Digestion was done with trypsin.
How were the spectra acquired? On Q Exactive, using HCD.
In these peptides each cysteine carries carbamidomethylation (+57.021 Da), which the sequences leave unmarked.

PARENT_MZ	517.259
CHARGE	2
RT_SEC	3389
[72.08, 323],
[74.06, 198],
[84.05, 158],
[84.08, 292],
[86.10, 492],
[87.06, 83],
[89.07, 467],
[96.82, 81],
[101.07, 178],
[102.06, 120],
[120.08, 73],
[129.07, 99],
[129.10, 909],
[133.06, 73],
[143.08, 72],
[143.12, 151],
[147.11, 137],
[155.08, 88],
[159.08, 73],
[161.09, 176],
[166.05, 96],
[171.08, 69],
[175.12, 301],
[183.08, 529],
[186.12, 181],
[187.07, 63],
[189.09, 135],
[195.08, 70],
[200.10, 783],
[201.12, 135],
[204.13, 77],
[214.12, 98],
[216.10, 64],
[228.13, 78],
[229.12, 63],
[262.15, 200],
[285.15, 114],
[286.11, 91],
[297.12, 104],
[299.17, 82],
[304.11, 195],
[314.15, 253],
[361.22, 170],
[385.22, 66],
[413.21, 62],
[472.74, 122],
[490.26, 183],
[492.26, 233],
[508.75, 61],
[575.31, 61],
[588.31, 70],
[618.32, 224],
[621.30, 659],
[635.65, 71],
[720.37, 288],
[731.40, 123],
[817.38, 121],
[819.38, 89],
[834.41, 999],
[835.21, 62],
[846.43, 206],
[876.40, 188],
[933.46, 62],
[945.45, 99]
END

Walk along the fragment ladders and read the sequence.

Neutral precursor mass: 1032.503 Da, from m/z 517.259 at charge 2+.

From a start of water plus a proton (19.018), the y ions read from the C-terminal end:
y1 175.12: +156.10 = R
y2 262.15: +87.03 = S
y3 361.22: +99.07 = V
y4 492.26: +131.04 = M
y5 621.30: +129.04 = E
y6 720.37: +99.07 = V
y7 834.41: +114.04 = N
Subtracting the last y ion from MH+: 199.10 = a gap that could be A + Q

b-ion ladder, read starting at the N-terminus, from a single proton (1.007):
b2 200.10: +199.09 = a gap that could be A + Q
b3 314.15: +114.05 = N
b4 413.21: +99.06 = V

So far the sequence reads <199.09>NVEMVSR, with masses in place of the unread parts.

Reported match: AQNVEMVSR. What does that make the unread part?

199.09: AQ, 199.096 by calculation
The peptide's calculated mass is 1032.502 Da.

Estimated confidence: 0.99
Marked peaks: y1 at 175.12 | y2 at 262.15 | y3 at 361.22 | y4 at 492.26 | y5 at 621.30 | y6 at 720.37 | y7 at 834.41 | b2 at 200.10 | b3 at 314.15 | b4 at 413.21 | y7-NH3 at 817.38 | y8-NH3 at 945.45 | y8-H2O²⁺ at 472.74 | b2-NH3 at 183.08 | b3-NH3 at 297.12 | a4 at 385.22 | prec-NH3²⁺ at 508.75 | internal NV-CO at 186.12 | internal VE-CO at 201.12 | internal NV at 214.12 | internal VE at 229.12 | imm. V at 72.08 | imm. E-H2O at 84.05 | imm. N at 87.06 | imm. Q at 101.07 | imm. E at 102.06